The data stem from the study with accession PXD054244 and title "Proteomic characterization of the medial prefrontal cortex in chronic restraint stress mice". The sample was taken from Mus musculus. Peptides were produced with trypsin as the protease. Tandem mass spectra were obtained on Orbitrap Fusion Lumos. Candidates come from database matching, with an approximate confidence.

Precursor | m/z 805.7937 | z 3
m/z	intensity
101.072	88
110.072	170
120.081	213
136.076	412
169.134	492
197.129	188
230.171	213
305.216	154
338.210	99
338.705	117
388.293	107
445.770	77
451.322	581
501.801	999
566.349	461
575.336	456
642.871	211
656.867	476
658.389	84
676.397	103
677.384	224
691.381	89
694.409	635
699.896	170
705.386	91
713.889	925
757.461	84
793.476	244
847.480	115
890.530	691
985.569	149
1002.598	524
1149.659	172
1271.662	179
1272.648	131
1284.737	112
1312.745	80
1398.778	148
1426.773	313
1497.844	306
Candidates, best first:
- [TMTpro]-VRDVLDFYNVPVQDK[TMTpro], very high
PTMs: a TMTpro tag on the N-terminus and a TMTpro tag on K15
Elemental formula: C98[13C]14H177N23[15N]4O31
Theoretical neutral mass: 2414.3455 Da
Precursor mass error: +5.7 ppm
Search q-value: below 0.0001
Observed mass: 2414.359 Da
Residues the ladder does not order: V1-D3, V4-D6
Peaks accounted for:
imm. Q 101.072
imm. F 120.081
imm. Y 136.076
VP-CO internal 169.134
VP internal 197.129
intact tag 305.216
b3 2+ 338.210
y3-H2O 2+ 338.705
y5 2+ 445.770
y1 451.322
b6 2+ 501.801
y2 566.349
b7 2+ 575.336
b8 2+ 656.867
b3-NH3 658.389
y3-H2O 676.397
y3-NH3 677.384
y3 694.409
b9 2+ 713.889
b4-NH3 757.461
y4 793.476
y5 890.530
b6-NH3 985.569
b6 1002.598
b7 1149.659
a9 1398.778
b9 1426.773